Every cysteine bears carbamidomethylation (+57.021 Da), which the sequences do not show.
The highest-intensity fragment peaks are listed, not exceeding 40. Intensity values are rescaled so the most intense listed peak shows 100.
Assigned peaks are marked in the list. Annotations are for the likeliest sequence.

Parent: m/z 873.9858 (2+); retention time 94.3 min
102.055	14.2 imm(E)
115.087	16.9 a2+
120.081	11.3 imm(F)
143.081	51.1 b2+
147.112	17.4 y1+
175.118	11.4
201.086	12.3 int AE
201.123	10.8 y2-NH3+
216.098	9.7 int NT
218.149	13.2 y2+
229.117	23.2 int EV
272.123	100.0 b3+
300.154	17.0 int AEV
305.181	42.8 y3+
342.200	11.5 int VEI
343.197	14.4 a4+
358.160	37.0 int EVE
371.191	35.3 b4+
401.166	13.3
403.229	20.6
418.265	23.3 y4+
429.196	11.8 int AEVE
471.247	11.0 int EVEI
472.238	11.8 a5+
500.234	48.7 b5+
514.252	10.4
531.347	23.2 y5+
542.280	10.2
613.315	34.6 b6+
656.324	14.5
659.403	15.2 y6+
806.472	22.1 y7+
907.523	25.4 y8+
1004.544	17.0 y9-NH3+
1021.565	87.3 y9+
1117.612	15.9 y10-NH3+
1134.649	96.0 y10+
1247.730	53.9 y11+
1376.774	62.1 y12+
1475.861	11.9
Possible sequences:
- AAEVEILNTFQLLSAK [99%]
Calculated mass: 1745.9564 Da
Precursor mass error: +0.4 ppm
Cleavages seen: 14 of 15
Neutral mass: 1745.957 Da

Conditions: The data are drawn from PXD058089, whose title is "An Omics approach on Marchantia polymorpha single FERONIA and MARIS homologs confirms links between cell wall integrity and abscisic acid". Derived from Marchantia polymorpha. Conditions of this sample: run type: fraction series; material: thallus with rhizoids; pooled conditions: Tak-1, Tak-2, Mpfer-1, Mpmri-1; extract: strong cation exchange fractionation; fraction: SCX fraction 7. Digestion enzyme: trypsin. For these measurements the instrument was Q Exactive Plus and fragmentation was done by HCD.